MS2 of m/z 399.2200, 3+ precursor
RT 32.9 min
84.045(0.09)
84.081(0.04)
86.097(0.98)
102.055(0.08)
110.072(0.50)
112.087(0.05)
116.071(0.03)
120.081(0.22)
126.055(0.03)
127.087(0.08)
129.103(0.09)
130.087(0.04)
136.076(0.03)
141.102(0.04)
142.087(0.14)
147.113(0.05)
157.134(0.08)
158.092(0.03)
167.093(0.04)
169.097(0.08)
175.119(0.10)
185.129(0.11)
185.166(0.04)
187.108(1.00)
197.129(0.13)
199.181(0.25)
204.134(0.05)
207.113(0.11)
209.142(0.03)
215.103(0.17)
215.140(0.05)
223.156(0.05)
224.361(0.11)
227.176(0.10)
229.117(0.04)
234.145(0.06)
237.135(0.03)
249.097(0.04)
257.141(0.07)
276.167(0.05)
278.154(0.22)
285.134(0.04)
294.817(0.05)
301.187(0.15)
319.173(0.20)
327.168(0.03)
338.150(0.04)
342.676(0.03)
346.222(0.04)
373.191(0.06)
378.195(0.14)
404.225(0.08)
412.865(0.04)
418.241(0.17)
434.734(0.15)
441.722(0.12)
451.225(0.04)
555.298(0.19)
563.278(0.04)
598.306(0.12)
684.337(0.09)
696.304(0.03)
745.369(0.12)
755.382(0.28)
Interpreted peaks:
m/z 84.045: imm(E-H2O)
m/z 86.097: imm(L/I)
m/z 102.055: imm(E)
m/z 110.072: imm(H)
m/z 112.087: imm(R-NH3)
m/z 157.134: LA-CO internal
m/z 158.092: y1-NH3
m/z 175.119: y1
m/z 185.129: LA internal
m/z 187.108: a2
m/z 199.181: LL-CO internal
m/z 209.142: HV-CO internal
m/z 215.103: b2
m/z 227.176: LL internal
m/z 237.135: HV internal
m/z 278.154: y5 2+
m/z 319.173: y3
m/z 342.676: y6 2+
m/z 378.195: y7 2+
m/z 418.241: y4
m/z 434.734: y8 2+
m/z 555.298: y5
m/z 684.337: y6
m/z 755.382: y7
Best hit: DVLLAEHVGSR (very high, 99%)
Formula: C51H86N16O17
Theoretical neutral mass: 1194.6357 Da
Explained intensity: 65%
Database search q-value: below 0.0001
Protein match: Dihydroorotase (pyrC, A0ABY6I269)
Organism: Streptomyces peucetius
Precursor neutral mass: 1194.638 Da

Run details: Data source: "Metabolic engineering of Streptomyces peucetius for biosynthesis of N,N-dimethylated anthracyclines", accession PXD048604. The material is from Streptomyces peucetius subsp. caesius. Digestion enzyme: trypsin. Instrument: Q Exactive HF; fragmentation: HCD.